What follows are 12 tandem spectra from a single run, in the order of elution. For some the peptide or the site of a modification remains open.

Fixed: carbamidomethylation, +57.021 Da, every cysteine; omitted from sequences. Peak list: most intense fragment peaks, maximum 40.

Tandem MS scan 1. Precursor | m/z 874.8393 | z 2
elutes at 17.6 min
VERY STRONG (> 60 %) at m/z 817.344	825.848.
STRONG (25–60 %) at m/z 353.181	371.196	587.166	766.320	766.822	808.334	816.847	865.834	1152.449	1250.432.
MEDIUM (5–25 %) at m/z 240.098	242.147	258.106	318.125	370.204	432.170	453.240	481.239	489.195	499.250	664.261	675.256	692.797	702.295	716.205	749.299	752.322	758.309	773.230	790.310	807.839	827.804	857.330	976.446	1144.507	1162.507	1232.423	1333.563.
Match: EQLQPHENGEGNSET(+79.97)
Confidence in the match: low
Also possible: EQLQPHENGEGNS(+79.97)ET - very low
The fragments leave the site open.
Source protein: Integrin alpha-V (ITGAV, P06756)
Location: 1034-1048
Observed mass: 1747.664 Da
Annotated peaks for the first candidate: prec-H3PO4 2+ = 825.848, y11 = 1250.432, b3 = 371.196, b14-NH3 2+ = 766.822, prec-H2O 2+ = 865.834, y11-H3PO4 = 1152.449, b3-H2O = 353.181, y5 = 587.166, b14-H2O 2+ = 766.320, b4 = 499.250, b4-H2O = 481.239, b8 = 976.446, y7-H3PO4 = 675.256, y3-H3PO4 = 318.125, y5-H3PO4 = 489.195, b2 = 258.106, b10-H2O = 1144.507, y7 = 773.230, int. QLQ = 370.204, y4-H3PO4 = 432.170, y6 = 716.205, b10 = 1162.507, b2-H2O = 240.098, b13-NH3 2+ = 702.295, int. QL = 242.147, y11-H2O = 1232.423, b12 = 1333.563, int. PHENGE = 664.261

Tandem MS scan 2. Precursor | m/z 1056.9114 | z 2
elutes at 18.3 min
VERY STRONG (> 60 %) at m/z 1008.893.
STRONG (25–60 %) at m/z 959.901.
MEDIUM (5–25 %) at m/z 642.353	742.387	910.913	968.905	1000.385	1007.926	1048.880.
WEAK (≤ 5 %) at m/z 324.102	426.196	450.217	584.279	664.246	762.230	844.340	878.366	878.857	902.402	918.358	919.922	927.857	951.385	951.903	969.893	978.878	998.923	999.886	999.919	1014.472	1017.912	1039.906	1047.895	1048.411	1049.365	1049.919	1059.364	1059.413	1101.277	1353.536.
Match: SATPS(+79.97)PSSSVHEDEGDDTSK
Confidence in the match: very low
Also possible: SATPSPSSS(+79.97)VHEDEGDDTSK - very low; SATPSPSS(+79.97)SVHEDEGDDTSK - very low; SATPSPS(+79.97)SSVHEDEGDDTSK - very low
The fragments leave the site open.
Observed mass: 2111.808 Da
Annotated peaks for the first candidate: prec-H3PO4 2+ = 1007.926, prec-H2O 2+ = 1047.895, y17-H3PO4 2+ = 878.366, y4 = 450.217, b5-H3PO4 = 426.196, prec-NH3 2+ = 1048.411, y17-H2O 2+ = 918.358

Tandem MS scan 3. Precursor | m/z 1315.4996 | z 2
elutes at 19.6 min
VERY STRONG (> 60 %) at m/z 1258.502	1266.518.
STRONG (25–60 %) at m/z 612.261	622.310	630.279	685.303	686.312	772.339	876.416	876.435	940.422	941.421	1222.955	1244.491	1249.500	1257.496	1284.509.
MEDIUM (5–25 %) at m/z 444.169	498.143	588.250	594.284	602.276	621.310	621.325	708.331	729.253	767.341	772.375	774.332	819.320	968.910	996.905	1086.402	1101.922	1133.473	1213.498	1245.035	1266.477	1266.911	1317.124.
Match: VSTGDTSPCGTEEDSS(+79.97)PASPM(+15.99)HER
Confidence in the match: low
Also possible: VSTGDTSPCGTEEDS(+79.97)SPASPM(+15.99)HER - very low
The fragments leave the site open.
Observed mass: 2628.985 Da
Annotated peaks for the first candidate: prec-H3PO4 2+ = 1266.518, b7-H2O = 630.279, y8 = 940.422, y6 = 772.339, y8-CH4SO = 876.435, y5 = 685.303, y5-CH4SO = 621.310, y4 = 588.250

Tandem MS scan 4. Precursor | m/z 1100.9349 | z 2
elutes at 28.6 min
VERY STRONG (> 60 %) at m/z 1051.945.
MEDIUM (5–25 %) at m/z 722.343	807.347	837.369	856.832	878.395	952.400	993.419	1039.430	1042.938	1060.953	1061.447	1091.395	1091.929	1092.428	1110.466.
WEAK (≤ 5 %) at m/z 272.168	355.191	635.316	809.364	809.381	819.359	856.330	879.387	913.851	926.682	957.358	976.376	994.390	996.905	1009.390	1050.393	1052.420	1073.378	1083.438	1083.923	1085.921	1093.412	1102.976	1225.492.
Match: LSSSDRYS(+79.97)DASDDSFSEPR
Confidence in the match: very high
Also possible: none found
Elemental formula: C86H130N25O41P
Precursor error: -1.9 ppm
Matched intensity: 80%
Source protein: CTP synthase 2 (CTPS2, Q9NRF8)
Location: 561-579
Observed mass: 2199.855 Da
Annotated peaks: prec-H3PO4 2+ = 1051.945, prec-NH3 2+ = 1092.428, y6 = 722.343, prec-H2O 2+ = 1091.929, y7 = 837.369, b8-H3PO4 = 878.395, y10 = 1110.466, b9-H3PO4 = 993.419, y14 2+ M+1 = 856.832, y14-H3PO4 2+ = 807.347, b9 = 1091.395, y9 = 1039.430, y8 = 952.400, y14 2+ = 856.330, y2 = 272.168, b9-H2O = 1073.378, y11 = 1225.492, b7 = 809.381, b8 = 976.376, y5 = 635.316, y15 2+ = 913.851, y7-H2O = 819.359, y16 2+ = 957.358

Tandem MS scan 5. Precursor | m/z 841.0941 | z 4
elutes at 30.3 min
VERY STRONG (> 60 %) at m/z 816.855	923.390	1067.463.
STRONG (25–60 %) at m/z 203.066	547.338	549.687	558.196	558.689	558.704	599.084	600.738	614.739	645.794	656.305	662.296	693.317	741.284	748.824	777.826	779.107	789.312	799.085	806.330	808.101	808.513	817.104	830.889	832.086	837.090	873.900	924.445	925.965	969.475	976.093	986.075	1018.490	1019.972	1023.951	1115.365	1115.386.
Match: DSTSQHDDDNISTTSGFS(+79.97)S(+79.97)RASDKDITVSK
Confidence in the match: very low
Also possible: DSTSQHDDDNISTTS(+79.97)GFS(+79.97)SRASDKDITVSK - very low; DSTSQHDDDNISTTSGFS(+79.97)SRAS(+79.97)DKDITVSK - very low; DSTSQHDDDNISTTSGFS(+79.97)SRASDKDITVS(+79.97)K - very low
The fragments leave the site open.
Observed mass: 3360.347 Da
Annotated peaks for the first candidate: y19 2+ = 1067.463, y5 = 547.338, b10 2+ = 558.196, b10 = 1115.386, b10-NH3 2+ = 549.687, b11 2+ = 614.739, y16-H3PO4 2+ = 873.900, y18 2+ = 1023.951, b2 = 203.066

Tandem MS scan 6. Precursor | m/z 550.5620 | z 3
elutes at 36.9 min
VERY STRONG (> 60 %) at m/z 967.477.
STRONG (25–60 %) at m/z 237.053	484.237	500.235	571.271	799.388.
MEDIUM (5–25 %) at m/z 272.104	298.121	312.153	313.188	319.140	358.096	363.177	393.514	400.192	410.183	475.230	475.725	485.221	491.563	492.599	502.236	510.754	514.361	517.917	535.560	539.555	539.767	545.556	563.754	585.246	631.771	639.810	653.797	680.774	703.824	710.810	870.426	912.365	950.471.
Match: WS(+79.97)NSQPADLAHMGR
Confidence in the match: low
Also possible: WSNS(+79.97)QPADLAHMGR - low
The fragments leave the site open.
Source protein: SH2 domain-containing protein 3A (SH2D3A, Q9BRG2)
Location: 144-157
Observed mass: 1648.664 Da
Annotated peaks for the first candidate: y9 = 967.477, y9 2+ = 484.237, y7 = 799.388, y5 = 571.271, y4 = 500.235, y9-H2O 2+ = 475.230, y3 = 363.177, y9-NH3 2+ = 475.725, y7 2+ = 400.192, y8 = 870.426

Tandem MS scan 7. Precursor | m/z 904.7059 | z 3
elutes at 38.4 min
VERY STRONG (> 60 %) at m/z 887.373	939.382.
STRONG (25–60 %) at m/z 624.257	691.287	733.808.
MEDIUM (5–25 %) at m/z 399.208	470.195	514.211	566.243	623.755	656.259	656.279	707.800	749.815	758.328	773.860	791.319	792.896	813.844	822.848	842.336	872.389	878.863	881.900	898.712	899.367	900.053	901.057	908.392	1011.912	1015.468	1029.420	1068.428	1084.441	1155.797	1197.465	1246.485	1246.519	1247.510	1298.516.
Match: GNRS(+79.97)PVPDVEDPATEEPGESFCDK
Confidence in the match: high
Also possible: none found
Elemental formula: C109H167N30O47PS
Precursor error: -3.7 ppm
Matched intensity: 73%
Source protein: Interleukin-32 (IL32, P24001)
Location: 130-153
Observed mass: 2711.096 Da
Annotated peaks: y8 = 939.382, b16 2+ = 887.373, y13 2+ = 733.808, b6 = 691.287, b11 2+ = 623.755, y8 2+ = 470.195, prec-H2O 3+ = 898.712, y9 = 1068.428, b13 2+ = 707.800, b15 2+ = 822.848, b15-H2O 2+ = 813.844, b14 2+ = 758.328, y11 = 1298.516, b16-NH3 2+ = 878.863, b10 2+ = 566.243, y14 2+ = 791.319, b15-H3PO4 2+ = 773.860, b11 = 1246.519, y10 = 1197.465, y7 = 842.336, y5 = 656.279, b14-NH3 2+ = 749.815

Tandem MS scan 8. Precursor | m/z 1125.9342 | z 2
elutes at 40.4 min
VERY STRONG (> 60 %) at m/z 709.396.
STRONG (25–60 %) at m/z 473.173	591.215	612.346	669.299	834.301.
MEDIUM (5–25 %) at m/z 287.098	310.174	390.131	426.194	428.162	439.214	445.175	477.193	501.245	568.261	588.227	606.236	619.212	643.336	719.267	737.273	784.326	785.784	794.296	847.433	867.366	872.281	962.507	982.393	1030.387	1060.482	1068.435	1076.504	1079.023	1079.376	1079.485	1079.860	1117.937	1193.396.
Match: EAFEEMEGTS(+79.97)PSS(+79.97)PPPSGVR
Confidence in the match: moderate
Also possible: EAFEEMEGT(+79.97)SPSS(+79.97)PPPSGVR - very low; EAFEEMEGTS(+79.97)PS(+79.97)SPPPSGVR - very low
The fragments leave the site open.
Source protein: Tensin-1 (TNS1, Q9HBL0)
Location: 1076-1095
Observed mass: 2249.854 Da
Annotated peaks for the first candidate: y7 = 709.396, y6 = 612.346, b5 = 606.236, b5-H2O = 588.227, b6 = 737.273, int. EEM = 390.131, b4 = 477.193, y10 = 1060.482, b6-H2O = 719.267, y10-H3PO4 = 962.507

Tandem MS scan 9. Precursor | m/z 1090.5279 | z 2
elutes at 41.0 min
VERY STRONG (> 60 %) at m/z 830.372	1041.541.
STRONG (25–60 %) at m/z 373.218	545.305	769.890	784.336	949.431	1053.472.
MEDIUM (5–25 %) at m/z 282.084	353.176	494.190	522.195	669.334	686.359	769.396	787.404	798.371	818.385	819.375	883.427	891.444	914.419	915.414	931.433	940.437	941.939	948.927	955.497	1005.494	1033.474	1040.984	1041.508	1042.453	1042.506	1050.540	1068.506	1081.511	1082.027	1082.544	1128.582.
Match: TAKPFPGSVNQPATPFS(+79.97)PTR
Confidence in the match: high
Also possible: none found
Elemental formula: C95H147N26O31P
Precursor error: -2.3 ppm
Matched intensity: 40%
Source protein: Synaptopodin-2 (SYNPO2, Q9UMS6)
Location: 588-607
Observed mass: 2179.041 Da
Annotated peaks: prec-H3PO4 2+ = 1041.541, b5 = 545.305, y6 = 784.336, y3 = 373.218, y9 = 1053.472, y9-H3PO4 = 955.497, y17-H3PO4 2+ = 891.444, y7-H3PO4 = 787.404, y17-H2O 2+ = 931.433, y6-H3PO4 = 686.359, prec-H2O 2+ = 1081.511, y17 2+ = 940.437

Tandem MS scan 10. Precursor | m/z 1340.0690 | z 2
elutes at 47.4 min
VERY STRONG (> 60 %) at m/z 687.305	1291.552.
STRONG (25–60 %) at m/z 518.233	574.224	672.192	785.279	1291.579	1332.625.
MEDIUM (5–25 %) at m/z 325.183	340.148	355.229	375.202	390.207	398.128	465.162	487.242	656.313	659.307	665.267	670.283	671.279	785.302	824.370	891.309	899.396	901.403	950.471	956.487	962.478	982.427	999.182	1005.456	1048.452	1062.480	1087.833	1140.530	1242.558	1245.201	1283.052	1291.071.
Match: FGS(+79.97)ADNIPNLKDS(+79.97)LEEGQVDDAGK
Confidence in the match: low
Also possible: none found
Observed mass: 2678.123 Da
Annotated peaks: b7-H3PO4 = 687.305, b6 = 672.192, b7 = 785.279, prec-H3PO4 2+ M+1 = 1291.579, b6-H3PO4 = 574.224, y9-NH3 = 901.403, prec-H3PO4 2+ = 1291.071, y16 2+ = 899.396

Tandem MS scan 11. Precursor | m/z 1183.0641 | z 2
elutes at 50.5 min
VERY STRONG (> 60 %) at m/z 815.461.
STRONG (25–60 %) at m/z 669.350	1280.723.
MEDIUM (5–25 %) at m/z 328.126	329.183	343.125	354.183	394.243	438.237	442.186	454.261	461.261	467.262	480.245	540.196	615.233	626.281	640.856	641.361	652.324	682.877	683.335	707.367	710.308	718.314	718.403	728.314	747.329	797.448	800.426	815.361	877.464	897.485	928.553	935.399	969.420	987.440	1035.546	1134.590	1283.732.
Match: GDGGSTTGLS(+79.97)ATPPASLPGSLTNVK
Confidence in the match: very low
Also possible: GDGGSTTGLSAT(+79.97)PPASLPGSLTNVK - very low; GDGGS(+79.97)TTGLSATPPASLPGSLTNVK - very low; GDGGST(+79.97)TGLSATPPASLPGSLTNVK - very low
The fragments leave the site open.
Observed mass: 2364.114 Da
Annotated peaks for the first candidate: y8 = 815.461, y13 = 1280.723, y9 = 928.553, y13 2+ M+1 = 641.361, b10-H3PO4 = 815.361, y7 = 718.403, y13 2+ = 640.856, b9-H2O = 728.314, b12-H3PO4 = 987.440, b8-H2O = 615.233, y8-H2O = 797.448, y14-NH3 2+ = 682.877, int. LTN = 329.183

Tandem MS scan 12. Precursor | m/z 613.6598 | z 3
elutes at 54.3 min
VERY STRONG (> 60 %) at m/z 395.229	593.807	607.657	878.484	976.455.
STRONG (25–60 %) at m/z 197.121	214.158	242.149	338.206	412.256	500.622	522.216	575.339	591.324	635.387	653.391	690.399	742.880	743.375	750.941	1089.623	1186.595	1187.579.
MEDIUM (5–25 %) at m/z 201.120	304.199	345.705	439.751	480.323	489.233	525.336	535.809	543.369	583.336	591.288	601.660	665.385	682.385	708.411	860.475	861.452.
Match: QLLGLQPISTVS(+79.97)PLHR
Confidence in the match: high
Also possible: none found
Elemental formula: C79H136N23O25P
Precursor error: -13.0 ppm
Matched intensity: 62%
Source protein: Protein mono-ADP-ribosyltransferase PARP4 (PARP4, Q9UKK3)
Location: 1702-1717
Observed mass: 1837.958 Da
Annotated peaks: y8 = 976.455, b4-NH3 = 395.229, y8-H3PO4 = 878.484, prec-H2O 3+ = 607.657, y10 2+ = 593.807, b3-NH3 = 338.206, y10 = 1186.595, b6-H2O = 635.387, y6-H3PO4 = 690.399, y13 2+ M+1 = 743.375, a2 = 214.158, b2 = 242.149, b6 = 653.391, y13 2+ = 742.880, b4 = 412.256, y8-H3PO4 2+ = 439.751, b5 = 525.336, y6-H3PO4 2+ = 345.705, y12-H3PO4 2+ = 665.385

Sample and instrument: Species: Homo sapiens. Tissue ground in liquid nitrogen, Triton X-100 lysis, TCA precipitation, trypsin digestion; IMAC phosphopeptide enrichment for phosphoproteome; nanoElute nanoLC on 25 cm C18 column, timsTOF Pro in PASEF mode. Proteins were cut into peptides with trypsin.